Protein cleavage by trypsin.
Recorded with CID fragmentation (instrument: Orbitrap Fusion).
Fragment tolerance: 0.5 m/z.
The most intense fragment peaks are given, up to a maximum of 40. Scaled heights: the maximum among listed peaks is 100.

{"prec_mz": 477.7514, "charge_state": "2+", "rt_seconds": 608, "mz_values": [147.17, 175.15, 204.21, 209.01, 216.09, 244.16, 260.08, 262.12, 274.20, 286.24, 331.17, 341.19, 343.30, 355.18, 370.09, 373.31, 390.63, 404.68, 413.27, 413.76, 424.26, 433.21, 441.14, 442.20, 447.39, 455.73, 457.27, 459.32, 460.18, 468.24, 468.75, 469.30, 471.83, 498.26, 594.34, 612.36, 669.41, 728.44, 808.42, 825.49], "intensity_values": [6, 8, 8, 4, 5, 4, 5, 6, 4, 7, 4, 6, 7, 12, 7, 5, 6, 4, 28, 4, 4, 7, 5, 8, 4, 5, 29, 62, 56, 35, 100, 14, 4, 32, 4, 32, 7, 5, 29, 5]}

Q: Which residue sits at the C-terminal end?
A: Lysine [K].

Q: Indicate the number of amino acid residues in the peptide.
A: It has 8 residues.

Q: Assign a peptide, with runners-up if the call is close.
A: ERPDNPVK - 99%

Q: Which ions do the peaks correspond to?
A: y1 = 147.17; b2 = 286.24; y3 = 343.30; a3 or b6^2 = 355.18; y7^2 = 413.27; y4 = 457.27; prec-18^2 = 468.75; b4 = 498.26; b5-18 = 594.34; b5 = 612.36; y6 = 669.41; b7 = 808.42; y7 = 825.49

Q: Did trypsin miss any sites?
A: There are none.

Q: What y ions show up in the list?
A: y1, y3, y4, y6 and y7.

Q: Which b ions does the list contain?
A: b2, b4, b5 and b7.